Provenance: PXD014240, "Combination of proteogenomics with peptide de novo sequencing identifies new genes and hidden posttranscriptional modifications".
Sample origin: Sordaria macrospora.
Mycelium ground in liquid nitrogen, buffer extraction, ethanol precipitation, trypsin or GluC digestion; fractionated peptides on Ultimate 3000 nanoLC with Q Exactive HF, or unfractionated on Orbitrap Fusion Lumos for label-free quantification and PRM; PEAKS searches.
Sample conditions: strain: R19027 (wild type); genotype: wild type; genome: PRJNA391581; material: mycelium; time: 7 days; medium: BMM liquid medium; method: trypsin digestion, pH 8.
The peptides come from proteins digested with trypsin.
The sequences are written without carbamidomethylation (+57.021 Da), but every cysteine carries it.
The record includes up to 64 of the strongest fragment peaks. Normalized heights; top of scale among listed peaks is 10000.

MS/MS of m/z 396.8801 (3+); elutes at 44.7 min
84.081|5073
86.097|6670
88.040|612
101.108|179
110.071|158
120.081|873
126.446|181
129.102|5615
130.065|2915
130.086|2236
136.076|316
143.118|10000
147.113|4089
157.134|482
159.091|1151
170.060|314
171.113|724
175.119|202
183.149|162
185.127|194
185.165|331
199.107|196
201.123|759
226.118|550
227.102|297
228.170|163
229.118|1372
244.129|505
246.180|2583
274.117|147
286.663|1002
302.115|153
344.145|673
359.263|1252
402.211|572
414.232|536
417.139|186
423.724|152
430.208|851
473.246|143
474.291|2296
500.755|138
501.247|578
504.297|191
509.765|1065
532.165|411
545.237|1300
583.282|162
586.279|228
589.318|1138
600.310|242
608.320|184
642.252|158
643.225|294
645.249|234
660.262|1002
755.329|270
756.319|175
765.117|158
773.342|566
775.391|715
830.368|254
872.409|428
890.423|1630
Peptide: SLTDFEHLVK, probability 0.90
Chemical formula: C54H85N13O17
Theoretical neutral mass: 1187.6186 Da
Bond coverage: 4 of 9
Protein match: VPS9 domain-containing protein (SMACR_04942, A0A8S8ZCM2)
Residues: 950-959
Observed mass: 1187.618 Da
Order not fixed by the main ion series: S1-L2, T3-H7
Matched peaks: [(84.08, "immonium K-NH3"), (86.10, "immonium L/I"), (88.04, "immonium D"), (101.11, "immonium K"), (110.07, "immonium H"), (120.08, "immonium F"), (129.10, "y1-H2O"), (130.09, "y1-NH3"), (147.11, "y1"), (201.12, "b2"), (228.17, "y2-H2O"), (246.18, "y2"), (359.26, "y3"), (830.37, "b7")]